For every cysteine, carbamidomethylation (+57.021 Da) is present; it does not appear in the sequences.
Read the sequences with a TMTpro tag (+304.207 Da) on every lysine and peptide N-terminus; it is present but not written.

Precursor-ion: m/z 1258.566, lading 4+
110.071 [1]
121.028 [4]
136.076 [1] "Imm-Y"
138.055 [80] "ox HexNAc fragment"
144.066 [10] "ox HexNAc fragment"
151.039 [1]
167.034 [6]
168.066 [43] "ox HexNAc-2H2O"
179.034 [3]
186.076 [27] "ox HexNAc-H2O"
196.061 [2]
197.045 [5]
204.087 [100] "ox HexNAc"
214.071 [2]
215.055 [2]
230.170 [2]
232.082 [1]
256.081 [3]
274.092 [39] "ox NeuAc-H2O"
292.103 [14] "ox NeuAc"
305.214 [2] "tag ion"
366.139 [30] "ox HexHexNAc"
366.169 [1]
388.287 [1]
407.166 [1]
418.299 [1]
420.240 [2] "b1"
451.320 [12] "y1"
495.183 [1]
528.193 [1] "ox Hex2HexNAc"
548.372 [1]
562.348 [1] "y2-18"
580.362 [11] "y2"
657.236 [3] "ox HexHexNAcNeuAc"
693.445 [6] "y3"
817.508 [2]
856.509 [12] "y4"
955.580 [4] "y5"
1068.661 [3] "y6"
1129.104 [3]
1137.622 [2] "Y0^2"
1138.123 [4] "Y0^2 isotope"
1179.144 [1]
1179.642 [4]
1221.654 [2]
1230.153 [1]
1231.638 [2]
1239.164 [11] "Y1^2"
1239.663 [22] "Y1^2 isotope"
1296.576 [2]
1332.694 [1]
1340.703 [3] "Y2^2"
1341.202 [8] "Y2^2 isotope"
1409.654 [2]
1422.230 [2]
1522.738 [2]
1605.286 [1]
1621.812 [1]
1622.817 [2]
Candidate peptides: {"DNATEEEILVYLEK plus an N-glycan near 2757 Da; its composition is open": 0.90}

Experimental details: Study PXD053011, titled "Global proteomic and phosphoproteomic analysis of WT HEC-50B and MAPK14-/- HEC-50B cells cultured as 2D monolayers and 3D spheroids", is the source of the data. The sample was prepared from Homo sapiens. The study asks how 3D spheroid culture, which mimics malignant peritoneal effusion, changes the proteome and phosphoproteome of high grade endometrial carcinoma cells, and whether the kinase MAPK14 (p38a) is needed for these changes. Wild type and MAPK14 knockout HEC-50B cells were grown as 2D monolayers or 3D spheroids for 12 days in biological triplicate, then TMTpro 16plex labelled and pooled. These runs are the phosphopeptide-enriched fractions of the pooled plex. Sample conditions: strain: HEC-50B; material: cells; time: 12 days culture; extract: phosphopeptides (Fe-NTA enrichment); mixed conditions: wild type and MAPK14 knockout, 2D monolayer and 3D spheroid; fraction: 2. Digestion of the proteins employed trypsin. Spectra were acquired by HCD fragmentation; the instrument was Orbitrap Exploris 480.